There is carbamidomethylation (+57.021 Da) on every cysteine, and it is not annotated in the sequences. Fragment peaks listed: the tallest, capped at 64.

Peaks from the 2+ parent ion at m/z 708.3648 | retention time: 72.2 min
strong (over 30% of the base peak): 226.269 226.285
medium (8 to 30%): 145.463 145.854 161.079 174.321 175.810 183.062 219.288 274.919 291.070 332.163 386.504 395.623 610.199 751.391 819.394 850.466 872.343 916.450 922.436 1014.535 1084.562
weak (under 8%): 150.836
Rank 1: LAM[Oxidation]AYVGEALAYK
Conf.: good, 90%
Runners-up: none close
Modifications: oxidation on M3
Matched intensity: 21%
Bonds covered: 4 of 12
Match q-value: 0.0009
Measured neutral mass: 1414.715 Da
Order not shown by the fragments: L1-M3, A4-Y5, G7-A9, L10-K13
Marked peaks:
1084.562: y10
850.466: y8
751.391: y7
332.163: b3
922.436: b9

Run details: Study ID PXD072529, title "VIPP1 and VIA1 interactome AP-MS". Organisms in this study: Synechocystis sp. PCC 6803 and Chlamydomonas reinhardtii. The protease here was trypsin. How were the ions fragmented? By HCD.